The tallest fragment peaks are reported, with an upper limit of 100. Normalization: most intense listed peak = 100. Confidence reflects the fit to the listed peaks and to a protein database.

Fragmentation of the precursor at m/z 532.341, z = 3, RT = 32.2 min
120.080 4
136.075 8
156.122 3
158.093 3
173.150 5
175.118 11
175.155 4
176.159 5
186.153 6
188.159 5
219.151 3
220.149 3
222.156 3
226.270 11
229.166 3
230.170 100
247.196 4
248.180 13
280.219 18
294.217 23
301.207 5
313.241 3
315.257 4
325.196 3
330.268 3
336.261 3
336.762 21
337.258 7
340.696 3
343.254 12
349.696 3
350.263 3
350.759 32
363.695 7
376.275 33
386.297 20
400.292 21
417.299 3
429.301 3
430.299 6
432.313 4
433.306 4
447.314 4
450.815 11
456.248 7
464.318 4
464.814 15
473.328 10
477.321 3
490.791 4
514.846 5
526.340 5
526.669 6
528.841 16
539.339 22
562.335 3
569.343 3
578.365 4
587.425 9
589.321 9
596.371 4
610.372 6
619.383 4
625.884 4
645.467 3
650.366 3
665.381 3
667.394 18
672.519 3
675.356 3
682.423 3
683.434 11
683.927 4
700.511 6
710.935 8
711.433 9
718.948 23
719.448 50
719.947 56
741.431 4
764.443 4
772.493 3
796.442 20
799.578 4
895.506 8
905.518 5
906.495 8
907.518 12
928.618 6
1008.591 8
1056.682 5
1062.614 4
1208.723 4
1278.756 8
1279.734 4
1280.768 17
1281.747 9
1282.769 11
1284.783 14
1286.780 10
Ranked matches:
- (tmt)-K(tmt)LVEQYK(tmt) [99%]
Modifications: a TMT 6/10/11-plex tag on the N-terminus, a TMT 6/10/11-plex tag on K1 and a TMT 6/10/11-plex tag on K7
Matched intensity: 39%
From protein: 2-hydroxyacyl-CoA lyase 1 (HACL1, Q9UJ83)
Residues: 235-241
Order not fixed by the main ion series: none
Assignments:
- y1, 376.28
- y2, 539.34
- y3, 667.39
- y4, 796.44
- y5, 895.51
- y6, 1008.59
- b1, 587.43
- b1^2+, 294.22
- b2, 700.51
- b2^2+, 350.76
- b3, 799.58
- b3^2+, 400.29
- b4, 928.62
- b4^2+, 464.81
- b5, 1056.68
- b5^2+, 528.84
- b6^2+, 610.37
- y3-NH3, 650.37
- a2, 672.52
- p-H2O^3+, 526.34
- p-NH3^3+, 526.67
- Imm-Y, 136.08
- whole tag, 230.17

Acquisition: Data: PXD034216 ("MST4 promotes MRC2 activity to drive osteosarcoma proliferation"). The sample was sourced from Homo sapiens. The study examines how the kinase MST4 drives osteosarcoma cell proliferation. SaOS-2 osteosarcoma cells overexpressing MST4 were compared with empty-vector control cells (three dish replicates each) by TMT-labelled quantitative proteomics, with follow-up PRM validation and siRNA knockdown of candidate proteins. Experimental condition: strain: SaOS-2; material: osteosarcoma cells; tmt mix: MST4 overexpression and empty vector control, three replicates each. Enzyme used for proteolysis: trypsin. Data were collected with HCD fragmentation on Orbitrap Fusion.